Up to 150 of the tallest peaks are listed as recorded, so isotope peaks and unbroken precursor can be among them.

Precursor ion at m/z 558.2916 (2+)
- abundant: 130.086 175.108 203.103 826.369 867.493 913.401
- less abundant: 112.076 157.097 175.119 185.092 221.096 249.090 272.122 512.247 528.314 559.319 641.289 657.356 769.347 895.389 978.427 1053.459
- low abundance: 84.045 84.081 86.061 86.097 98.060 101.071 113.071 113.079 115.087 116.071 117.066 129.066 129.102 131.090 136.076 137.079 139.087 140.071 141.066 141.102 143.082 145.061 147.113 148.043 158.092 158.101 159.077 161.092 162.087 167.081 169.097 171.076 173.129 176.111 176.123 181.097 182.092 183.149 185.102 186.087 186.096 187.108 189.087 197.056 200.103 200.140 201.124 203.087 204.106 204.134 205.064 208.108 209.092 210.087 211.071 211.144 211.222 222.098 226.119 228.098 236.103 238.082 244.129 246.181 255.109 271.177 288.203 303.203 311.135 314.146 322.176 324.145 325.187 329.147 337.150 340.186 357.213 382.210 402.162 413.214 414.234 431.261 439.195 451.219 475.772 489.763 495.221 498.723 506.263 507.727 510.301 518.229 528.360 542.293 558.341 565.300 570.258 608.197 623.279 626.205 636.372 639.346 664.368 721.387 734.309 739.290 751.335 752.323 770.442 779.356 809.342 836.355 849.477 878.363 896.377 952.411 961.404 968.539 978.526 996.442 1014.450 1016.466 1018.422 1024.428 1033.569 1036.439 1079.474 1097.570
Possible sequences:
  M[Oxidation]TPIEPQVGK - confident
Modified residues: oxidation on M1; Chemical formula: C48H82N12O16S; Calculated monoisotopic mass: 1114.5692 Da; Intensity explained: 27%; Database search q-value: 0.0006; Source protein: Ammonia-monooxygenase subunit A (amoA, F4N9Y5); Location: 165-174; Measured neutral mass: 1114.569 Da; Cleavage: one end was not made by the enzyme; Stretches of unproven order: none
Marked peaks:
* 84.05 = imm E-18
* 84.08 = imm K-17
* 86.10 = imm L/I
* 101.07 = imm Q
* 129.10 = y1-18
* 130.09 = y1-17
* 131.09 = y1-17 isotope
* 147.11 = y1
* 185.09 = b2-64
* 186.10 = b2-64 isotope
* 187.11 = y2-17
* 204.13 = y2
* 221.10 = a2
* 222.10 = a2 isotope
* 249.09 = b2
* 303.20 = y3
* 322.18 = PIE-18 internal
* 325.19 = PQV internal
* 340.19 = PIE internal
* 382.21 = PQVG internal
* 414.23 = y4-17
* 431.26 = y4
* 475.77 = y9-18(2+)
* 528.31 = y5
* 565.30 = PIEPQ internal
* 570.26 = b5-18
* 639.35 = y6-18
* 657.36 = y6
* 664.37 = PIEPQV internal
* 770.44 = y7
* 849.48 = y8-18
* 867.49 = y8
* 968.54 = y9

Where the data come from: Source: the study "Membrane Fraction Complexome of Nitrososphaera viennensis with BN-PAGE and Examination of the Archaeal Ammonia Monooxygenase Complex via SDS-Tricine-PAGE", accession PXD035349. In terms of species, the sample is from Nitrososphaera viennensis EN76. Protein digestion was performed with trypsin. The spectra were recorded on Q Exactive HF. These are deconvoluted peaks, so an ion of higher charge, the precursor included, can appear at its 1+ m/z.